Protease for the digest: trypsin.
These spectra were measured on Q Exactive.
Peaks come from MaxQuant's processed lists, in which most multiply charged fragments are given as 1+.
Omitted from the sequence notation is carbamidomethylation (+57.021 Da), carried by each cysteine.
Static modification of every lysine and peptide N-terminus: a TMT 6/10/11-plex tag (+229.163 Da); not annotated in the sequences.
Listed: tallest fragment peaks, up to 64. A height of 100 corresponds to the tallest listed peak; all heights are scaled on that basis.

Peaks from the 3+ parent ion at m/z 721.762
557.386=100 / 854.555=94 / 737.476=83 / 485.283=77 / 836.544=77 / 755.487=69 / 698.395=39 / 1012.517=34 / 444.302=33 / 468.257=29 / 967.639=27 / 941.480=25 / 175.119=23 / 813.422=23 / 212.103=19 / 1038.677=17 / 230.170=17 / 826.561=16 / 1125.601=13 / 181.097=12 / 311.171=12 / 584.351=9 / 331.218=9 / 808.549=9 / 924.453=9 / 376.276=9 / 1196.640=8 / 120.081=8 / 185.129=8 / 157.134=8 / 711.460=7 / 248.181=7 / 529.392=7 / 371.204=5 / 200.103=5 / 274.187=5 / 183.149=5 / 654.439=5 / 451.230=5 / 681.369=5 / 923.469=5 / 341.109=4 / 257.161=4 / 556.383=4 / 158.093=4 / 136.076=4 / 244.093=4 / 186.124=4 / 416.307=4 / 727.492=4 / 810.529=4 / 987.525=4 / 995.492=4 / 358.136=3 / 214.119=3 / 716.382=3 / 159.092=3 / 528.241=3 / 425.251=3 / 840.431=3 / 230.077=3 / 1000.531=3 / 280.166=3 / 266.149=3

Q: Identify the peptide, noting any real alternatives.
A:
1. TLLPTVLALAQDNVPNVR, probability 99%

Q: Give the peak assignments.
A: 175.119 (y1) | 274.187 (y2) | 485.283 (y4) | 584.351 (y5) | 698.395 (y6) | 813.422 (y7) | 941.480 (y8) | 1012.517 (y9) | 1125.601 (y10) | 1196.640 (y11) | 331.218 (b1) | 444.302 (b2) | 557.386 (b3) | 654.439 (b4) | 755.487 (b5) | 854.555 (b6) | 967.639 (b7) | 1038.677 (b8) | 158.093 (y1-NH3) | 257.161 (y2-NH3) | 371.204 (y3-NH3) | 468.257 (y4-NH3) | 681.369 (y6-NH3) | 923.469 (y8-H2O) | 924.453 (y8-NH3) | 995.492 (y9-NH3) | 737.476 (b5-H2O) | 836.544 (b6-H2O) | 416.307 (a2) | 529.392 (a3) | 727.492 (a5) | 826.561 (a6) | 157.134 (int(LA-CO)) | 185.129 (int(LA)) | 186.124 (int(NV-CO)) | 200.103 (int(AQ)) | 212.103 (int(PN)) | 214.119 (int(NV)) | 230.077 (int(DN)) | 244.093 (int(QD)) | 311.171 (int(NVP)) | 358.136 (int(QDN)) | 230.170 (cleaved tag)